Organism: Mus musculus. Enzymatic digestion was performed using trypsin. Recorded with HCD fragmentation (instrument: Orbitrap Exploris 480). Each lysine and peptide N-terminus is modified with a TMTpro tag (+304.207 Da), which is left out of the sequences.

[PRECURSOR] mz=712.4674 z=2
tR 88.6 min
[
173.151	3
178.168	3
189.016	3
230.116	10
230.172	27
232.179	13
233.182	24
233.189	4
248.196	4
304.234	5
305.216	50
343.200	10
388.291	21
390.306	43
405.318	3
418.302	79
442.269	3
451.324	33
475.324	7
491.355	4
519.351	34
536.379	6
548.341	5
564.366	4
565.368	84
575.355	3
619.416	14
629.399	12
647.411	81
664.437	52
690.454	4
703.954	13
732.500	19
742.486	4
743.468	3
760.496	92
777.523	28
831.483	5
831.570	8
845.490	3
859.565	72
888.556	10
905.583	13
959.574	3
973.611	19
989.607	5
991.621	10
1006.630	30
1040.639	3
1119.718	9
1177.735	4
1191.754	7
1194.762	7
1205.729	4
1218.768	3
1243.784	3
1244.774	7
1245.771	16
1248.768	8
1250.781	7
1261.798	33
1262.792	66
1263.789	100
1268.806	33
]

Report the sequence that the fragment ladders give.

The neutral mass is 1422.920 Da for the 2+ precursor at m/z 712.4674.

Starting from water plus a proton (19.018), the y series reads from the C-terminus:
y1 451.324: +432.306 = K(+304.21)
y2 565.368: +114.044 = N
y3 664.437: +99.069 = V
y4 777.523: +113.086 = L/I
y5 905.583: +128.060 = Q
y6 1006.630: +101.047 = T
How far from the last y ion to MH+? 417.30 = L/I with the terminal +304.21

The b ions, taken from the N-terminus, build up from a proton (1.007):
b1 418.302: +417.295 = L/I with the terminal +304.21
b2 519.351: +101.049 = T
b3 647.411: +128.060 = Q
b4 760.496: +113.085 = L/I
b5 859.565: +99.069 = V
b6 973.611: +114.046 = N
From the final b ion to the whole peptide (MH+ minus water): 432.31 = K(+304.21)

With a calculated mass of 1422.906 Da, LTQLVNK is the matched peptide. Caveat: nothing in these steps tells L from I.

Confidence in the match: 99%
Peak assignments:
451.324 → y1+
565.368 → y2+
664.437 → y3+
777.523 → y4+
905.583 → y5+
1006.630 → y6+
418.302 → b1+
519.351 → b2+
647.411 → b3+
760.496 → b4+
859.565 → b5+
973.611 → b6+
548.341 → y2-NH3+
888.556 → y5-NH3+
989.607 → y6-NH3+
629.399 → b3-H2O+
742.486 → b4-H2O+
743.468 → b4-NH3+
390.306 → a1+
491.355 → a2+
619.416 → a3+
732.500 → a4+
831.570 → a5+
703.954 → precursor-NH3++
230.116 → int(TQ)
343.200 → int(TQL)
442.269 → int(TQLV)
305.216 → intact tag